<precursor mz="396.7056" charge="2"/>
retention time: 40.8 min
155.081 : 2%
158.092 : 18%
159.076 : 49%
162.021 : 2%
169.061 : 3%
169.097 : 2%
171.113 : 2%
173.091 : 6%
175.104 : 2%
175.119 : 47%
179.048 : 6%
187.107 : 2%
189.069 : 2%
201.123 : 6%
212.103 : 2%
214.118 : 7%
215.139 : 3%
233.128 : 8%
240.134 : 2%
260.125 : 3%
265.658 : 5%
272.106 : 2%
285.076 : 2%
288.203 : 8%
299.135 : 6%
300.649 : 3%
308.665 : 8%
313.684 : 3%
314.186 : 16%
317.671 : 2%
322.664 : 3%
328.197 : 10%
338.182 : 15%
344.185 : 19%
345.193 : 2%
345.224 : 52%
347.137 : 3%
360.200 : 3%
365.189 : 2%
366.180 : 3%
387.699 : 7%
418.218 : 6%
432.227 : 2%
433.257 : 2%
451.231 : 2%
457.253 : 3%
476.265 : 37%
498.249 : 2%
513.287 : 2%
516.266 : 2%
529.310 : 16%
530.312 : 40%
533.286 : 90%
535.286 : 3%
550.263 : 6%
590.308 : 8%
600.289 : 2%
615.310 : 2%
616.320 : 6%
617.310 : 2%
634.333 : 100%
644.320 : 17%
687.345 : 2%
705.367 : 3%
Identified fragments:
  155.081 int(AT-H2O)
  158.092 y1-NH3
  159.076 b2
  171.113 int(GI)
  173.091 int(AT)
  175.119 y1
  189.069 int(GM)
  260.125 b3
  288.203 y2
  299.135 b4-H2O
  308.665 y6-H2O++
  317.671 y6++
  328.197 y3-NH3
  344.185 y7-H2O++
  345.224 y3
  347.137 int(TGMG)
  387.699 prec-H2O++
  476.265 y4
  533.286 y5
  616.320 y6-H2O
  617.310 y6-NH3
  634.333 y6
  705.367 y7
Proposed peptide: SATGMGIR (0.99)
Calculated monoisotopic mass: 791.3960 Da
Bonds covered: 7 of 7
Protein's organism: Ruegeria pomeroyi
Neutral mass: 791.397 Da
Residues whose order the peaks leave open: none

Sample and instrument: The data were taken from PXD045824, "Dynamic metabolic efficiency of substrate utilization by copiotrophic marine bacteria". Species listed for the study: Alteromonas macleodii and Ruegeria pomeroyi DSS-3. Sample conditions: strain: DSS-3; material: cells; medium: acetate. Protease for the digest: trypsin. The experiment used Orbitrap Fusion as its mass spectrometer.